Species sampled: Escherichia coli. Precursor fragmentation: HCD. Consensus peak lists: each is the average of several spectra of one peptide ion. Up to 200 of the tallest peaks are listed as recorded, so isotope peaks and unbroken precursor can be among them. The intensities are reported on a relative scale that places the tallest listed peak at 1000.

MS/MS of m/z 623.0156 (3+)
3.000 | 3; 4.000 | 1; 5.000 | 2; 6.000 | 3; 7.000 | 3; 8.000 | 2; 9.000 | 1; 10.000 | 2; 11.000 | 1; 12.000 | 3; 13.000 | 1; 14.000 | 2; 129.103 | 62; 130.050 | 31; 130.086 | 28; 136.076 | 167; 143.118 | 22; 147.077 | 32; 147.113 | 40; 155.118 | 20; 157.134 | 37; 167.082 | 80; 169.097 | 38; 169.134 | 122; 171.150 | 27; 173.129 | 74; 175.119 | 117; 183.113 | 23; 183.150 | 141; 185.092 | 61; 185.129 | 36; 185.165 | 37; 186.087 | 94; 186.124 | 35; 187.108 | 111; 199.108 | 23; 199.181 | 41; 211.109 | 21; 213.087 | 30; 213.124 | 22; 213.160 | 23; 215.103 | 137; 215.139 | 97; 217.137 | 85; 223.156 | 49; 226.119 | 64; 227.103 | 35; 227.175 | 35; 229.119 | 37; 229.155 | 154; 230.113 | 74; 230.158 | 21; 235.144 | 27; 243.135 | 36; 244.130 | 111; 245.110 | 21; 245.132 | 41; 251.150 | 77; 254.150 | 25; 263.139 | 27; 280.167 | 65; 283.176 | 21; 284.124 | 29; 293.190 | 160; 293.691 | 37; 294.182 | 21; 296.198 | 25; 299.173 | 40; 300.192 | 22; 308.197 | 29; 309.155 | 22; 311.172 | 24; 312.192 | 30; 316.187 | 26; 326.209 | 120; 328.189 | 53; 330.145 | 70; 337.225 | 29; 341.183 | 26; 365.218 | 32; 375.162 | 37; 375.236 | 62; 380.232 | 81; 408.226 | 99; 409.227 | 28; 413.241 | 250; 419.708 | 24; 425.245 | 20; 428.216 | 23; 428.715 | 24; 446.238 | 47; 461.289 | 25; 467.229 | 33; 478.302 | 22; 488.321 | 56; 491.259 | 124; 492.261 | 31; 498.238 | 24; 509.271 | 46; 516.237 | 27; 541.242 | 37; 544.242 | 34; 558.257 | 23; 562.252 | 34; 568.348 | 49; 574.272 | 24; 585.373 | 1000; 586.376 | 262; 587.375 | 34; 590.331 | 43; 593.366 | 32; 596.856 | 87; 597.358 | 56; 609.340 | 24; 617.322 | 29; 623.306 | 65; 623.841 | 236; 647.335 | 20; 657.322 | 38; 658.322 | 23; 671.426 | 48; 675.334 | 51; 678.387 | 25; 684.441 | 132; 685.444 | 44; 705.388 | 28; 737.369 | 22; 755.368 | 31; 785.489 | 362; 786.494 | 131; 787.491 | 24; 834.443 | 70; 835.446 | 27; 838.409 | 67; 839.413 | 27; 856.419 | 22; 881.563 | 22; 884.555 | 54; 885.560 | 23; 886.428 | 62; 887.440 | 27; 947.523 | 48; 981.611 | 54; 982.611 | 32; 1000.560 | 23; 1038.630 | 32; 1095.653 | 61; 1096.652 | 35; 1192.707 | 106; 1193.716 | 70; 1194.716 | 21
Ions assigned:
ion	m/z
y1	175.119
y3	375.236
y4	488.321
y5	585.373
y5++	293.190
y6	684.441
y7	785.489
y8	884.555
y9	981.611
y10	1038.630
y11	1095.653
y12	1192.707
y12++	596.856
y13++	678.387
b2	215.103
b3	328.189
b6	675.334
b9	886.428
y5-NH3	568.348
b6-H2O	657.322
a2	187.108
a3	300.192
a6	647.335
internal-PS-H2O	167.082
internal-PS	185.092
internal-LT	215.139
internal-DL	229.119
internal-GPV	254.150
internal-PLT-H2O	294.182
internal-PGGP	309.155
internal-GGPV	311.172
internal-PLT	312.192
internal-YPGG	375.162
internal-PGGPV	408.226
internal-PGGPVT	509.271
immonium Y	136.076
y5++ isotope	293.691
internal-PGGPV isotope	409.227
y5 isotope	586.376
y5 2nd isotope	587.375
y12++ isotope	597.358
b6-H2O isotope	658.322
y6 isotope	685.444
y7 isotope	786.494
y7 2nd isotope	787.491
y8 isotope	885.560
b9 isotope	887.440
y9 isotope	982.611
y11 isotope	1096.652
y12 isotope	1193.716
y12 2nd isotope	1194.716
Matches:
- VDLPSYPGGPVTVPLTVR - 99%
Mods: none
Formula: C86H139N21O25
Theoretical neutral mass: 1866.0251 Da
Share of listed intensity explained: 51%
Bonds covered: 14 of 17
Order not shown by the fragments: V1-D2, P4-S5, T16-V17